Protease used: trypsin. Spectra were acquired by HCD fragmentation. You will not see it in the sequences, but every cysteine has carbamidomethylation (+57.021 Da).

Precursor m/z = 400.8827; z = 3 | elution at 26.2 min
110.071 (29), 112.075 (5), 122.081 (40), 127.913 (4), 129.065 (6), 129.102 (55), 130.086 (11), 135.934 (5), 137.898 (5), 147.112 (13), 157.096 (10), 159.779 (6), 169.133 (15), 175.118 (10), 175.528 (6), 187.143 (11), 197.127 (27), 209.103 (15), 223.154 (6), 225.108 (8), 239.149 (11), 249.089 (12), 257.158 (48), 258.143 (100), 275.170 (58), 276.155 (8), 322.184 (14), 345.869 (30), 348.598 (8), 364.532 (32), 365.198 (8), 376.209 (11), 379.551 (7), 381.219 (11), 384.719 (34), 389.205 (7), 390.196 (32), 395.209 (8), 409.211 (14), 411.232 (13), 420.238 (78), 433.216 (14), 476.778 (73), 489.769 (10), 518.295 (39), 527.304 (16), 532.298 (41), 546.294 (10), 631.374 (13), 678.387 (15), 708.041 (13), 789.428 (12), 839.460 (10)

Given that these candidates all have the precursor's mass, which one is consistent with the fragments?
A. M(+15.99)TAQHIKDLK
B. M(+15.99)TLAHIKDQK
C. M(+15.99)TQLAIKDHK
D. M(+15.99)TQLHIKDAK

B = M(+15.99)TLAHIKDQK.

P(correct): 99%
Assigned peaks: 258.14 y2-NH3; 420.24 y7^2+; 476.78 y8^2+; 275.17 y2; 129.10 y1-H2O; 257.16 y2-H2O; 518.30 y4; 384.72 y6^2+; 390.20 y3; 110.07 imm H; 527.30 y9^2+; 209.10 int. AH; 322.18 int. LAH; 433.22 b4; 147.11 y1; 411.23 y7-H2O^2+; 631.37 y5; 249.09 b2; 376.21 y6-NH3^2+; 130.09 y1-NH3; 839.46 y7; 395.21 precursor-NH3^3+; 379.55 precursor-CH4SO^3+